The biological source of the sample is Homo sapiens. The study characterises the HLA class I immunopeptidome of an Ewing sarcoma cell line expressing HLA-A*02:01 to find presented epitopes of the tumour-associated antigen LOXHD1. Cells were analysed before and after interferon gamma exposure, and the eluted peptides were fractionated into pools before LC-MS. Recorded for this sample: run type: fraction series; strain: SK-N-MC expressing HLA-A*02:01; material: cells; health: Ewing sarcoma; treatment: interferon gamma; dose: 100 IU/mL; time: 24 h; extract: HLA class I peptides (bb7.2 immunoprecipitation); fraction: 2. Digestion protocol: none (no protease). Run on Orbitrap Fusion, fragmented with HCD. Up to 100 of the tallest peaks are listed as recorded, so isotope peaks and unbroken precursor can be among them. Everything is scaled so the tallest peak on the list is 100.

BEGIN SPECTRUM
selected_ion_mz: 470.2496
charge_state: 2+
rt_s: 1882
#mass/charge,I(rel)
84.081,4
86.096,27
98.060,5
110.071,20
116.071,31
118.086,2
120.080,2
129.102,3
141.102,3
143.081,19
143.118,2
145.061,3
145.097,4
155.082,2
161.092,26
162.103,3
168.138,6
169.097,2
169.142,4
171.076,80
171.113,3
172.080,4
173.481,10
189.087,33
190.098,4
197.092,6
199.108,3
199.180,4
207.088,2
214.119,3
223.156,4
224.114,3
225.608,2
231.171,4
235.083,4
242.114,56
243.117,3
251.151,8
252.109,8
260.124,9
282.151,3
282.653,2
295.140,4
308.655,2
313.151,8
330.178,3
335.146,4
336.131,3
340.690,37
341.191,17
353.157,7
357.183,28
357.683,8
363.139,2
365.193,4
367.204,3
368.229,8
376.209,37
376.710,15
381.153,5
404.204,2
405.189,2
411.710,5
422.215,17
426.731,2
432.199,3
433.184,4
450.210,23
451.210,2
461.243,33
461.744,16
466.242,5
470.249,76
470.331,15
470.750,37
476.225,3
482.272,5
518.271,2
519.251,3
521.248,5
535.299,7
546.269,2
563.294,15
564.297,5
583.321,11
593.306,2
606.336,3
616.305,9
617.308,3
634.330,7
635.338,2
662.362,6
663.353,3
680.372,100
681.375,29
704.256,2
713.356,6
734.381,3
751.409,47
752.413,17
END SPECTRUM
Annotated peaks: 118.086: y1 +V, 231.171: y2 +L, 368.229: y3 +H, 482.272: y4 +N, 583.321: y5 +T, 680.372: y6 +P, 340.690: y6^2, 751.409: y7 +A, 376.209: y7^2, 426.731: y8^2 +T, 189.087: b2 +ST, 260.124: b3 +A, 411.710: b8^2, 662.362: y6-H2O, 734.381: y7-NH3, 367.204: y7-H2O^2, 171.076: b2-H2O, 242.114: b3-H2O, 161.092: a2, 461.243: prec-H2O^2, 470.249: prec^2, 141.102: internal AP-CO, 169.097: internal AP, 171.113: internal PT-CO, 199.108: internal PT, 223.156: internal HL-CO, 224.114: internal NH-CO, 251.151: internal HL, 252.109: internal NH, 295.140: internal PTN-H2O, 313.151: internal PTN, 335.146: internal TNH-H2O, 353.157: internal TNH, 365.193: internal NHL, 450.210: internal PTNH, 466.242: internal TNHL, 563.294: internal PTNHL, 86.096: imm(L/I), 110.071: imm(H), 172.080: b2-H2O M+1, 243.117: b3-H2O M+1, 341.191: y6^2 M+1, 376.710: y7^2 M+1, 451.210: internal PTNH M+1, 461.744: prec-H2O^2 M+1, 470.750: prec^2 M+1, 564.297: internal PTNHL M+1, 681.375: y6 M+1, 752.413: y7 M+1
Top candidate: STAPTNHLV - almost certain, 99%
Elemental formula: C40H66N12O14 | Calculated monoisotopic mass: 938.4821 Da | Precursor error: +2.7 ppm | Bond coverage: 8 of 8 | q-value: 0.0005 | Organism: Homo sapiens | Precursor neutral mass: 938.485 Da | Order not shown by the fragments: none